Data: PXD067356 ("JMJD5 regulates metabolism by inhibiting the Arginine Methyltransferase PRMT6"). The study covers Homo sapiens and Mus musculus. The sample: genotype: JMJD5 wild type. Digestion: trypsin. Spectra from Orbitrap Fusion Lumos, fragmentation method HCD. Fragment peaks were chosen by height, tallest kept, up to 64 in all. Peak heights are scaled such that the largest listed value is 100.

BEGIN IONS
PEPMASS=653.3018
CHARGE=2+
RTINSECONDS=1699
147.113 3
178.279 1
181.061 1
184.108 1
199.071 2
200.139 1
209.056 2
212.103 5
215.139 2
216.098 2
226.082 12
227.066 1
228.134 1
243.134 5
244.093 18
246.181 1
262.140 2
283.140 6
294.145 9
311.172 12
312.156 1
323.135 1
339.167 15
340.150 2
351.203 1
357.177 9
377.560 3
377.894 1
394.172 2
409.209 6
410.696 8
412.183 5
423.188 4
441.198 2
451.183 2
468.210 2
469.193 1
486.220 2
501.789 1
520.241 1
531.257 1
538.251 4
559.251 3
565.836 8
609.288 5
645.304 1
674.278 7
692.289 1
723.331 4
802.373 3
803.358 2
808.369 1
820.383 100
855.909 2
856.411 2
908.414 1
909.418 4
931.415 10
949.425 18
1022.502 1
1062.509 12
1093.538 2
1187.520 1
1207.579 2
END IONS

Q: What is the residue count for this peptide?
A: Length: 11 residues.

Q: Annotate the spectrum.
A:
147.113: y1
184.108: PN-CO internal
200.139: NL-CO internal
212.103: PN internal
215.139: LE-CO internal
216.098: a2
226.082: b2-H2O
227.066: b2-NH3
228.134: NL internal
243.134: LE internal
244.093: b2
262.140: y2
283.140: PNA internal
339.167: b3-H2O
340.150: b3-NH3
357.177: b3
409.209: y3
410.696: y7++
412.183: EPNA internal
468.210: b4-H2O
469.193: b4-NH3
486.220: b4
520.241: y4-H2O
538.251: y4
559.251: PNAEF internal
609.288: y5
674.278: PNAEFD internal
723.331: y6
802.373: y7-H2O
803.358: y7-NH3
820.383: y7
931.415: y8-H2O
949.425: y8
1062.509: y9

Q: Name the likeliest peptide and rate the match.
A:
#1 ENLEPNAEFDK, 99%

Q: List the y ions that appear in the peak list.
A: y1, y2, y3, y4, y5, y6, y7, y8 and y9.